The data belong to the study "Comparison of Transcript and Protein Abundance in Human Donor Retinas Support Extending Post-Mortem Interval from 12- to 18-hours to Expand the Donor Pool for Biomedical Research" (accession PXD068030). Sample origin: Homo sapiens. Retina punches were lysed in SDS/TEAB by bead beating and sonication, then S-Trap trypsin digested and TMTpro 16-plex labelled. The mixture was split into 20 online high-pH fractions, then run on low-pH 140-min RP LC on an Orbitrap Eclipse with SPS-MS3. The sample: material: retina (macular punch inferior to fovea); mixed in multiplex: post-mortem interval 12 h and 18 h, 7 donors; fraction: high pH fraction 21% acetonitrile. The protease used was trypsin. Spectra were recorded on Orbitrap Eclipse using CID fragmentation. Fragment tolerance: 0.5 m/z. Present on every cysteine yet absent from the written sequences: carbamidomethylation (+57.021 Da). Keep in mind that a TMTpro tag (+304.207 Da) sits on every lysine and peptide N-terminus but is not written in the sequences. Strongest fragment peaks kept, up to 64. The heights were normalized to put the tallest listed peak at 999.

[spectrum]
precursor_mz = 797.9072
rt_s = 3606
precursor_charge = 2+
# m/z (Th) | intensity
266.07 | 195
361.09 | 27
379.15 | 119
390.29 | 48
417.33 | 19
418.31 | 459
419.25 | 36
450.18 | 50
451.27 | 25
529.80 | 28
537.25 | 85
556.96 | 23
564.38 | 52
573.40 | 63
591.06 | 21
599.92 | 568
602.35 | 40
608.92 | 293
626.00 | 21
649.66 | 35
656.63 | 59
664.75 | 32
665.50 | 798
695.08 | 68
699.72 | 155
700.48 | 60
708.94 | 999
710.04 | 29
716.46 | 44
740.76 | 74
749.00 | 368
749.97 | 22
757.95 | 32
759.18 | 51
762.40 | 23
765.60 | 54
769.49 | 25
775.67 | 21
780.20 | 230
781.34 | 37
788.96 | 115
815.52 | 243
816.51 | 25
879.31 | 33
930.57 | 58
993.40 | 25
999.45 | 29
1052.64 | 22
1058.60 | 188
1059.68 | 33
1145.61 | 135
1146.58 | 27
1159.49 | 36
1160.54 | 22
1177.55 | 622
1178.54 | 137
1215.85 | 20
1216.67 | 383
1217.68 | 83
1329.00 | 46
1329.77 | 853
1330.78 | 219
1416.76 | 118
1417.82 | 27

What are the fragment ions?
266.07 -> y2; 379.15 -> y3; 450.18 -> y4; 537.25 -> y5; 665.50 -> y6; 780.20 -> y7; 879.31 -> y8; 993.40 -> y9; 1177.55 -> y11; 418.31 -> b1; 602.35 -> b3; 716.46 -> b4; 815.52 -> b5; 930.57 -> b6; 1058.60 -> b7; 1145.61 -> b8; 1216.67 -> b9; 1329.77 -> b10; 1416.76 -> b11; 361.09 -> y3-H2O; 762.40 -> y7-H2O; 1159.49 -> y11-H2O; 390.29 -> a1; 788.96 -> p-H2O^2+; 419.25 -> b1 isotope; 781.34 -> y7 isotope; 816.51 -> b5 isotope; 1059.68 -> b7 isotope; 1146.58 -> b8 isotope; 1178.54 -> y11 isotope; 1217.68 -> b9 isotope; 1330.78 -> b10 isotope; 1417.82 -> b11 isotope

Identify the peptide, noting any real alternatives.
LPSNVDQSALSC [firm]

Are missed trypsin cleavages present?
Count: 0.

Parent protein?
Alpha-crystallin A chain (CRYAA, P02489), residues 120 to 131.

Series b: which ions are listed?
b1, b3, b4, b5, b6, b7, b8, b9, b10 and b11.

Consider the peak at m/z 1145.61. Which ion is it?
m/z 1145.61 = b8; the first 8 residues (LPSNVDQS), charge 1+.